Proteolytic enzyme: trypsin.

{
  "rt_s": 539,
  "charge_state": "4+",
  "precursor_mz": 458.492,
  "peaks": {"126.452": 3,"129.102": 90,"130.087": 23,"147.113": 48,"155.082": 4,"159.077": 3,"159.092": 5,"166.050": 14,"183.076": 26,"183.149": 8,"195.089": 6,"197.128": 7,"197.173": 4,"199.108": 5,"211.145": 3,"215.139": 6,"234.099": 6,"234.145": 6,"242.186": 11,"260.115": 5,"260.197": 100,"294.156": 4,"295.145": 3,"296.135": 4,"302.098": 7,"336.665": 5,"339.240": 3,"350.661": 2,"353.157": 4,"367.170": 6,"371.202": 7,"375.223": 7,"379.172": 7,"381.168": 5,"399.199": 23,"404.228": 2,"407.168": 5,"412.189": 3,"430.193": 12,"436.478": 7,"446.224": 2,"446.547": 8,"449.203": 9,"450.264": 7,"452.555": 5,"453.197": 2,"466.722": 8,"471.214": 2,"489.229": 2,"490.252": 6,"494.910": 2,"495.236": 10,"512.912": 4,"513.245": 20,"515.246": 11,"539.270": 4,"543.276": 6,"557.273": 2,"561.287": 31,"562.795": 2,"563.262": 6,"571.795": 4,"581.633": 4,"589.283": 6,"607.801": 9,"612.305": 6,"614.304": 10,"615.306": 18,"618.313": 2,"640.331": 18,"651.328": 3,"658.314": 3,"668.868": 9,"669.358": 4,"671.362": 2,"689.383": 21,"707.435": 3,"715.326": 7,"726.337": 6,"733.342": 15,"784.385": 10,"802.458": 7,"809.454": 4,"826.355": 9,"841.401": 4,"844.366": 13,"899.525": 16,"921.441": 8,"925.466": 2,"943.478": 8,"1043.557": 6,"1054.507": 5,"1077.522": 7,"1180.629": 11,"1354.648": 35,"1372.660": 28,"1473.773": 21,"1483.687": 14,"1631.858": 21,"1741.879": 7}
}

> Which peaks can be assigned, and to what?
y(1)-18 = 129.102, y(1)-17 = 130.087, y(1) = 147.113, b(2)-17 = 183.076, y(2)-18 = 242.186, y(2) = 260.197, int(HGV) = 294.156, int(GTH) = 296.135, int(ADD) = 302.098, int(PLK) = 339.240, int(GTHG) = 353.157, y(3) = 375.223, int(HGSP) = 379.172, int(KADD) = 430.193, y(8)^2 = 450.264, b(10)^2 = 466.722, y(4) = 490.252, b(5) = 495.236, b(11)^2 = 515.246, y(5)-18 = 543.276, y(5) = 561.287, b(12)^2 = 571.795, int(PLKADD) = 640.331, b(7) = 651.328, y(13)^2 = 668.868, b(14)^2 = 671.362, y(6) = 689.383, y(7) = 802.458, y(8) = 899.525, y(10) = 1043.557, y(11) = 1180.629, y(14) = 1473.773, y(16) = 1631.858, y(17)-18 = 1741.879

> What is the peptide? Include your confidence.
{"AQGTHGVHGSPLKADDIK": "confident, 99%"}

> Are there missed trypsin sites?
1 altogether: after K13.

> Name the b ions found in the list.
b5, b7, b10, b11, b12 and b14.

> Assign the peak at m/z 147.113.
The peak at m/z 147.113 belongs to y(1), i.e. the last residue (K), charge 1+.

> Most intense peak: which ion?
mz=260.197; ion=y(2); description=the last 2 residues (IK), charge 1+